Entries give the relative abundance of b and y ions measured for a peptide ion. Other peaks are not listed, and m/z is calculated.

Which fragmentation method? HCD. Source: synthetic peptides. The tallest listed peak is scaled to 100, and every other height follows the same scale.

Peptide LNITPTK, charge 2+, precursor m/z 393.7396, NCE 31
147.113 26 y1
223.634 1 y4++
228.134 62 b2
248.160 12 y2
280.176 1 y5++
341.218 3 b3
345.213 100 y3
442.266 4 b4
446.261 46 y4
559.345 45 y5
673.388 59 y6

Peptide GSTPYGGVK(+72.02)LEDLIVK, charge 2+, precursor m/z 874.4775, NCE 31
145.061 3 b2
147.113 43 y1
246.181 65 y2
359.265 10 y3
460.230 5 b9++
472.349 26 y4
515.313 5 y8++
563.246 4 b6
581.293 1 b11++
587.376 20 y5
621.869 8 y11++
703.401 14 y12++
716.419 26 y6
719.336 5 b8
751.927 65 y13++
801.425 9 b15++
802.451 24 y14++
829.503 38 y7
919.452 3 b9
1029.619 76 y8
1128.688 8 y9
1185.709 25 y10
1242.730 100 y11
1405.794 26 y12
1502.846 26 y13

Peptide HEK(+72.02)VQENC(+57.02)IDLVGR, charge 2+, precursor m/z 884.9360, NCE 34
175.119 27 y1
232.140 29 y2
267.109 100 b2
331.209 11 y3
444.293 68 y4
467.225 53 b3
559.320 18 y5
566.293 44 b4
672.404 10 y6
694.352 16 b5
797.880 2 b13++
823.394 11 b6
937.437 7 b7
1594.753 6 b13

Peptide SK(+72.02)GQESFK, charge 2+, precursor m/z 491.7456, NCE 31
147.113 13 y1
288.155 24 b2
294.181 10 y2
345.177 4 b3
348.172 1 y6++
381.213 14 y3
448.230 17 y7++
473.235 1 b4
510.256 8 y4
602.278 2 b5
638.314 4 y5
689.310 1 b6
695.336 100 y6
836.378 1 b7
895.452 3 y7

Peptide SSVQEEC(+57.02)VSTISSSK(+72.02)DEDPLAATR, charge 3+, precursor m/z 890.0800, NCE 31
175.071 6 b2
175.119 40 y1
274.140 5 b3
276.167 52 y2
314.692 4 y6++
347.204 34 y3
372.206 12 y7++
402.198 5 b4
418.241 33 y4
531.241 17 b5
531.325 5 y5
594.299 7 y10++
628.378 100 y6
637.815 7 y11++
660.284 5 b6
743.405 25 y7
781.389 1 y14++
872.447 39 y8
898.896 4 b16++
963.418 1 b17++
987.474 44 y9
1126.000 1 b20++
1134.021 1 y20++
1187.590 8 y10
1274.622 14 y11
1291.100 2 y23++
1361.654 6 y12
1394.610 2 b13
1448.686 23 y13
1481.642 1 b14
1561.770 1 y14
1796.786 1 b16

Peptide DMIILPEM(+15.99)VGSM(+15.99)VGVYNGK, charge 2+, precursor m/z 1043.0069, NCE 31
147.113 14 y1
204.134 13 y2
247.075 35 b2
318.177 14 y3
360.159 100 b3
473.243 44 b4
481.241 17 y4
514.247 2 y10++
580.309 7 y5
586.327 9 b5
637.299 5 y12++
683.380 2 b6
736.399 7 y7
750.347 8 y14++
806.889 3 y15++
959.458 7 b8
970.466 3 y9
1126.556 1 y11
1202.580 1 b11
1273.592 1 y12
1402.634 3 y13
1499.687 9 y14
1604.773 1 b15
1612.771 2 y15
1725.855 3 y16

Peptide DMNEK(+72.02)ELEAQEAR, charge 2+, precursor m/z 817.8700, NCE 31
175.119 93 y1
246.156 26 y2
247.075 36 b2
361.118 30 b3
375.199 24 y3
408.714 1 y7++
410.163 1 b6++
473.235 2 y8++
490.160 18 b4
503.257 61 y4
531.226 2 b8++
573.293 16 y9++
574.294 78 y5
690.276 12 b5
703.337 70 y6
816.421 66 y7
819.319 4 b6
945.464 100 y8
1145.580 48 y9
1274.622 14 y10
1388.665 2 y11

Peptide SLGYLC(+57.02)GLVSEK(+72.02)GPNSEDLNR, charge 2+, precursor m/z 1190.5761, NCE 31
175.119 65 y1
201.123 10 b2
258.145 25 b3
289.162 19 y2
402.246 34 y3
421.208 22 b4
517.273 24 y4
534.292 10 b5
601.294 7 y10++
751.344 10 b7
815.408 4 y14++
843.918 5 y15++
923.934 3 y16++
944.443 14 y8
1001.465 100 y9
1062.007 2 y18++
1147.060 3 y20++
1201.581 42 y10
1330.623 29 y11
1417.655 51 y12
1516.724 36 y13
1686.829 5 y15
1846.860 3 y16

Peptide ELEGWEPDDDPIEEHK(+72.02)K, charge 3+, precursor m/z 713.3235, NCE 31
147.113 26 y1
242.648 1 y3++
243.134 33 b2
347.229 11 y2
372.177 21 b3
429.198 3 b4
476.759 23 y7++
484.288 22 y3
534.272 7 y8++
591.786 5 y9++
613.330 15 y4
615.277 10 b5
697.825 100 y11++
742.373 36 y5
744.320 4 b6
762.347 1 y12++
883.897 7 y14++
948.418 8 y15++
952.510 60 y7
1067.537 9 y8
1071.427 6 b9
1182.564 6 y9
1297.591 2 y10
1394.643 18 y11
1523.686 7 y12

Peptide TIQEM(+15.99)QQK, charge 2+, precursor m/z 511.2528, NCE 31
147.113 17 y1
215.139 46 b2
275.171 8 y2
275.636 1 y4++
340.158 2 y5++
343.198 6 b3
403.230 10 y3
404.187 10 y6++
460.729 5 y7++
472.240 2 b4
550.265 16 y4
619.276 2 b5
679.308 34 y5
747.334 1 b6
807.367 100 y6
920.451 2 y7

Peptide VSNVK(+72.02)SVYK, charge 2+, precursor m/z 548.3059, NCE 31
147.113 100 y1
187.108 20 b2
300.671 1 b5++
301.151 8 b3
310.176 10 y2
344.187 2 b6++
400.219 4 b4
409.245 4 y3
496.277 15 y4
498.772 1 y8++
600.335 1 b5
687.367 1 b6
696.393 28 y5
795.461 11 y6
909.504 14 y7
949.499 1 b8
996.536 21 y8

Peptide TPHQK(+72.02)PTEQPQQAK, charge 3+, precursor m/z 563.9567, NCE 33
147.113 11 y1
199.108 11 b2
218.150 8 y2
286.164 16 y5++
332.674 13 b5++
336.167 5 b3
346.208 12 y3
381.201 8 b6++
431.725 5 b7++
464.225 7 b4
474.267 8 y4
496.246 5 b8++
571.320 100 y5
664.341 38 b5
828.421 11 y7
862.442 6 b7
929.469 7 y8
991.484 8 b8
1026.521 7 y9